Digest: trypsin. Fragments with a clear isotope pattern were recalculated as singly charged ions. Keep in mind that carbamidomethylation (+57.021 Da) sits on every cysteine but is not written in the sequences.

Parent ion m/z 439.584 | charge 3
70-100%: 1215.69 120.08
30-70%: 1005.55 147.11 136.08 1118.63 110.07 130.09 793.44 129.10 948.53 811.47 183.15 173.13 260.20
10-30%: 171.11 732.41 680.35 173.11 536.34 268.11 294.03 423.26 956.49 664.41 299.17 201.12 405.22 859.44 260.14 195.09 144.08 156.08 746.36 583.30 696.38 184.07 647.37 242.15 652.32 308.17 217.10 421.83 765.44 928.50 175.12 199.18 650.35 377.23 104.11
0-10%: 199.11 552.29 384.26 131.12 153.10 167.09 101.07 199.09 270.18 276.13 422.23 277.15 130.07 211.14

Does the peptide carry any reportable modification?
Negative.

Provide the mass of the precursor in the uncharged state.
That works out to 1315.730 Da: (m/z − 1.00728) × 3.

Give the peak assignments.
y1 = 147.11; y2 = 260.20; y3 = 423.26; y4 = 536.34; y5 = 664.41; y6 = 811.47; y7 = 948.53; y8 = 1005.55; y9 = 1118.63; y10 = 1215.69; b2 = 199.11; y1-H2O = 129.10; y1-NH3 = 130.09; y5-NH3 = 647.37; a2 = 171.11; internal GH-CO = 167.09; internal PL-CO = 183.15; internal GH = 195.09; internal PL = 211.14; internal QL = 242.15; internal FQ = 276.13; internal LY = 277.15; internal LGH = 308.17; internal PLGH = 405.22; internal PLGHFQ = 680.35; imm. Q = 101.07; imm. H = 110.07; imm. F = 120.08; imm. Y = 136.08

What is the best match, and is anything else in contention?
TPLGHFQLYLK
Conf.: 0.99
Also possible: none

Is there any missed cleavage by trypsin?
Missed sites: 0.